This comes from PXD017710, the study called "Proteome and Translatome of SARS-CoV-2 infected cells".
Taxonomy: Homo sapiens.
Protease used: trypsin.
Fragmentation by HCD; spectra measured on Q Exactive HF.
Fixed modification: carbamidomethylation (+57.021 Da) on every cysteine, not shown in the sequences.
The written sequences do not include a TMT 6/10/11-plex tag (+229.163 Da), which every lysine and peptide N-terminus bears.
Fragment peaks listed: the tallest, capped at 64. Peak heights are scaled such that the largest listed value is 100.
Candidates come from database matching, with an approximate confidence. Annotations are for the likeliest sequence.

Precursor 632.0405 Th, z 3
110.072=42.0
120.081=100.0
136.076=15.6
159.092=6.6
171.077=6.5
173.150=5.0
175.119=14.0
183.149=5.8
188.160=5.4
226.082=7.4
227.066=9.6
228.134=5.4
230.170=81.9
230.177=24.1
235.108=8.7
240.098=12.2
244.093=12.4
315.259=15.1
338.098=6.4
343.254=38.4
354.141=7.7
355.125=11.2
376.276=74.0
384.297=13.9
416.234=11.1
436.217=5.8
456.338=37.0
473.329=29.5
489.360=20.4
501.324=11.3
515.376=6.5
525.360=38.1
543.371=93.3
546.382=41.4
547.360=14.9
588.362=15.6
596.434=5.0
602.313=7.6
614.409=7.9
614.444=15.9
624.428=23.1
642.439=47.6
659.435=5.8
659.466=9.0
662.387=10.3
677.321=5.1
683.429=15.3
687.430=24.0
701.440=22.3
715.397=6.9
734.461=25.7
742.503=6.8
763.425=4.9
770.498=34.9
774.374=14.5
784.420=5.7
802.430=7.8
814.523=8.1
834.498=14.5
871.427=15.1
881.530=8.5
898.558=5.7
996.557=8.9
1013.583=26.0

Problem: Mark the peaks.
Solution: 376.276 y1, 489.360 y2, 546.382 y3, 734.461 y5, 881.530 y6, 996.557 y7, 343.254 b1, 456.338 b2, 543.371 b3, 642.439 b4, 770.498 b5, 898.558 b6, 1013.583 b7, 525.360 b3-H2O, 624.428 b4-H2O, 315.259 a1, 515.376 a3, 614.444 a4, 742.503 a5, 228.134 int VQ, 244.093 int QD, 120.081 F immonium, 230.170 whole tag

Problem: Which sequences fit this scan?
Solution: LLSVQQDFTSGLK [very strong]

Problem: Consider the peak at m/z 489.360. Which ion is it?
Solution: The ion y2 accounts for m/z 489.360: the last 2 residues (LK), charge 1+.

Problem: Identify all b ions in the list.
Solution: b1, b2, b3, b4, b5, b6 and b7.

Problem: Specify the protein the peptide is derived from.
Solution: Dysbindin (DTNBP1, Q96EV8), residues 9 to 21.